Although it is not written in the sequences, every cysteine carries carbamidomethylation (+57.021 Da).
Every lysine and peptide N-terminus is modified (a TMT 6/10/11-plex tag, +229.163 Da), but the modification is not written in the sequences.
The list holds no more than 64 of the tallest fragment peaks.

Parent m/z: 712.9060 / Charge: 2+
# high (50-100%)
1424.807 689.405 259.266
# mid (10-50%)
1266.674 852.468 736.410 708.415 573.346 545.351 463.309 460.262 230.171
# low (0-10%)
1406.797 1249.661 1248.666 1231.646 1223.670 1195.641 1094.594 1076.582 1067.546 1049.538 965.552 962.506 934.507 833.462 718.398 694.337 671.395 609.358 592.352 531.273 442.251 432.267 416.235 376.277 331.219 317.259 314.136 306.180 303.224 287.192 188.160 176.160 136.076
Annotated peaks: 689.405 (y4); 1424.807 (precursor); 460.262 (b2); 573.346 (b3); 230.171 (whole tag); 736.410 (b4); 463.309 (y2); 852.468 (y5); 708.415 (a4); 545.351 (a3); 331.219 (b1); 432.267 (a2); 376.277 (y1); 965.552 (y6); 303.224 (a1); 962.506 (b6); 592.352 (y3); 1094.594 (y7); 671.395 (y4-H2O); 442.251 (b2-H2O); 934.507 (a6); 136.076 (immonium Y); 1049.538 (b7); 833.462 (b5); 1076.582 (y7-H2O); 718.398 (b4-H2O); 314.136 (int PES)
Best hit: TELYPESK [almost certain, 99%]
Modified residues: only the fixed ones; Molecular formula: C59[13C]8H107N11[15N]2O20; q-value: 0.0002; Taxon: Bacillus subtilis; Neutral mass: 1423.797 Da

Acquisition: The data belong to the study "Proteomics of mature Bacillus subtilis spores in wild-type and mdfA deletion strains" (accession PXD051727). Derived from Bacillus subtilis PY79. Sample conditions: strain: PY79; material: mature spores; extract: high pH reversed-phase peptide fraction; fraction: 2. Digestion of the proteins employed trypsin. These spectra were measured on Orbitrap Fusion.